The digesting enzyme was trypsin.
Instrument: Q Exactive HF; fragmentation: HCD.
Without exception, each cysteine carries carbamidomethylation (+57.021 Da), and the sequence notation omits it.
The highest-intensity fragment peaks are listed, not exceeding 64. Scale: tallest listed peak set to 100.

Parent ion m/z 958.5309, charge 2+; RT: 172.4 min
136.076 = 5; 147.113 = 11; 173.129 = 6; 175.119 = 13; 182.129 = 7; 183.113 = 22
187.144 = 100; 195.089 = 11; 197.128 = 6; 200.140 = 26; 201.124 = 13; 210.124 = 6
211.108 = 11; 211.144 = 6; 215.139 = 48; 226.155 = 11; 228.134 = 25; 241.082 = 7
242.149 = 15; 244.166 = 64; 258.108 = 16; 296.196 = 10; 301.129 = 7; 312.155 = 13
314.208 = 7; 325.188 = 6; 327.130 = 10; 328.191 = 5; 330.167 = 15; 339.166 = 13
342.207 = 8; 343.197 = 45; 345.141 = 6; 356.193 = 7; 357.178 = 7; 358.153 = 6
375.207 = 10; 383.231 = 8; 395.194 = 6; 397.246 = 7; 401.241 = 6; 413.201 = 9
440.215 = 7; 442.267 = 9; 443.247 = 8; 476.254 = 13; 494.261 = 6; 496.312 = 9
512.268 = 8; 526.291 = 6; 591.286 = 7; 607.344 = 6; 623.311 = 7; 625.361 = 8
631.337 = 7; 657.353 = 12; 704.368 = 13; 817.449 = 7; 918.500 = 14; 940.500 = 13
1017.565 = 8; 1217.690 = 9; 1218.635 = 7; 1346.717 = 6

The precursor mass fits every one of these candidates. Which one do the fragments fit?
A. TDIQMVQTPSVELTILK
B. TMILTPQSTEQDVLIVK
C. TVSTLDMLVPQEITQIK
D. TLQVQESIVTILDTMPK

The answer is D. Number of matched b and y ions: 2 for A, 2 for B, 2 for C and 14 for D.

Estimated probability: 99%
Ion assignments: y(1)+ 147.113; y(2)+ 244.166; y(3)+ 375.207; y(4)+ 476.254; y(5)+ 591.286; y(6)+ 704.368; y(7)+ 817.449; y(8)+ 918.500; y(9)+ 1017.565; y(11)+ 1217.690; y(12)+ 1346.717; b(2)+ 215.139; b(3)+ 343.197; b(4)+ 442.267; y(2)-H2O+ 226.155; b(2)-H2O+ 197.128; b(3)-H2O+ 325.188; a(2)+ 187.144; internal SI-CO 173.129; internal SI-H2O 183.113; internal QV-CO 200.140; internal SI 201.124; internal QV 228.134; internal LQ 242.149; internal QE 258.108; internal IVT-H2O 296.196; internal ESI-H2O 312.155; internal IVT 314.208; internal QES-H2O 327.130; internal ESI 330.167; internal VQE-H2O 339.166; internal QES 345.141; internal QVQ 356.193; internal VQE 357.178; internal SIVT 401.241; internal TILD 443.247